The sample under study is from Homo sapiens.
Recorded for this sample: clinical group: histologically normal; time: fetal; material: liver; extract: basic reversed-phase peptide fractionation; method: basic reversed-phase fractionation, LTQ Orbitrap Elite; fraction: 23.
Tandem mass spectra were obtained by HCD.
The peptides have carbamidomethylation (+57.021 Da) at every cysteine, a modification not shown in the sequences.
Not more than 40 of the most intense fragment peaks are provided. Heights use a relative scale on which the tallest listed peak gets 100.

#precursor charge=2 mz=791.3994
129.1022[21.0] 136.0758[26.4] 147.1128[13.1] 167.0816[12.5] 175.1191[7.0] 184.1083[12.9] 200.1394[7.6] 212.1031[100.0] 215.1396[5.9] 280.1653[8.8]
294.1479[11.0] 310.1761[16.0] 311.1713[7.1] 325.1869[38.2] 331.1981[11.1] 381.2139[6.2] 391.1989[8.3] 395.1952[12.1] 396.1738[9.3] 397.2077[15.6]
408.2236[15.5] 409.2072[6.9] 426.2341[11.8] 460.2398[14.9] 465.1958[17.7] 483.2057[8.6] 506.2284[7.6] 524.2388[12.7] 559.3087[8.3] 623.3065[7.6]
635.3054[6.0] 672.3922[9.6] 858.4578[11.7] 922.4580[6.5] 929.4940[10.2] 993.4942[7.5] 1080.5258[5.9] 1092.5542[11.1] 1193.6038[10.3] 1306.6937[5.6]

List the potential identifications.
PNLTYAADLVETM[+15.9949]K
Certainty: 90%

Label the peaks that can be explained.
m/z 212.1031: b2
m/z 325.1869: b3
m/z 136.0758: imm(Y)
m/z 129.1022: y1-18
m/z 408.2236: b4-18
m/z 460.2398: y4-64
m/z 147.1128: y1
m/z 184.1083: a2
m/z 524.2388: y4
m/z 395.1952: y3
m/z 426.2341: b4
m/z 858.4578: y8-64
m/z 1092.5542: y10-64
m/z 331.1981: y3-64
m/z 294.1479: y2
m/z 1193.6038: y11-64
m/z 929.4940: y9-64
m/z 672.3922: y6-64
m/z 559.3087: y5-64
m/z 623.3065: y5
m/z 506.2284: y4-18
m/z 993.4942: y9
m/z 409.2072: b4-17
m/z 922.4580: y8
m/z 215.1396: int. LT
m/z 1306.6937: y12-64

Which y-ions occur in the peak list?
y1, y2, y3, y4, y5, y8 and y9.